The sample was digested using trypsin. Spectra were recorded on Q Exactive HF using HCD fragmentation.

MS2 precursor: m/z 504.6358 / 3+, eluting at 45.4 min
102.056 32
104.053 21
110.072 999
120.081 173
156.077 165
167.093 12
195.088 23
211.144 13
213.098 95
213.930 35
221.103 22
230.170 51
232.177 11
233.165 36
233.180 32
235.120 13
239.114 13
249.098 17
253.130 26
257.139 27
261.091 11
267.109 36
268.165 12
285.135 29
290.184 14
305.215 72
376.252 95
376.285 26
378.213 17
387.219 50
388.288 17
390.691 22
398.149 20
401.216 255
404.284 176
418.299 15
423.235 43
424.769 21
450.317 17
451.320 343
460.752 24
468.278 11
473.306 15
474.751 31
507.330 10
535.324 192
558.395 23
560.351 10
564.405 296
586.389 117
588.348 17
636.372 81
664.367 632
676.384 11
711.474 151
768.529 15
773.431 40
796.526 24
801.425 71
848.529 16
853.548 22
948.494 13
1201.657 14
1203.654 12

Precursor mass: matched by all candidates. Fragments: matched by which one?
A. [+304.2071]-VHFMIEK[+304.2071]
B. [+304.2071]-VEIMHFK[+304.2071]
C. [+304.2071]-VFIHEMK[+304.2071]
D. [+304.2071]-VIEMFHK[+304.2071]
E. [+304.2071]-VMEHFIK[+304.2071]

Selected: E, [+304.2071]-VMEHFIK[+304.2071]. Matched b and y ion counts: 2 for A, 2 for B, 2 for C, 2 for D and 12 for E.

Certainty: 99%
Marked peaks:
Imm-E 102.056
Imm-M 104.053
Imm-H 110.072
Imm-F 120.081
int EH-CO 239.114
int EH-H2O 249.098
int HF-CO 257.139
int ME 261.091
int EH 267.109
int HF 285.135
cleaved tag 305.215
a1 376.285
int MEH 398.149
b4++ 401.216
b1 404.284
y4++ 424.769
y1 451.320
b5++ 474.751
a2 507.330
b2 535.324
y2 564.405
a3 636.372
b3 664.367
y3 711.474
a4 773.431
b4 801.425
y4 848.529
b5 948.494